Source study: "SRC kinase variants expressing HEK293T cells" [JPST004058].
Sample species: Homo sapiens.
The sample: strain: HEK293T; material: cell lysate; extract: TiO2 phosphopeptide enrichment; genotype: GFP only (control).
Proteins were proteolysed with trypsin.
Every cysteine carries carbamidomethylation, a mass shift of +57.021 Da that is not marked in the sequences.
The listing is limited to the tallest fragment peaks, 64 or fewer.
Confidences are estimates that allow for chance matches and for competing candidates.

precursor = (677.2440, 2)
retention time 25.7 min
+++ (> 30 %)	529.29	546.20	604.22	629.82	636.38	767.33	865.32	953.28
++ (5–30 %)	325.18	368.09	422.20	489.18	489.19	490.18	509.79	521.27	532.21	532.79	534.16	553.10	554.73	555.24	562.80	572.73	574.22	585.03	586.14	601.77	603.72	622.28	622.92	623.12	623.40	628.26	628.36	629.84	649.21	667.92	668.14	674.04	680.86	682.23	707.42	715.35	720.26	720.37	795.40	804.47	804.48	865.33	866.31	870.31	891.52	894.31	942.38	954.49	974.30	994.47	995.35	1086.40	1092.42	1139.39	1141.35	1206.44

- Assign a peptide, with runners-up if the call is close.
  LTWHS[+79.9663]CPEDE
Certainty: 90%
Competing matches: LT[+79.9663]WHSCPEDE, 10%
Localization is not certain.

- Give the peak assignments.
  489.18 y4, 546.20 b8^2, 554.73 b9-H3PO4^2, 603.72 b9^2, 628.26 parent-H3PO4^2, 649.21 y5, 767.33 b6-H3PO4, 865.32 b6, 953.28 y7, 1206.44 b9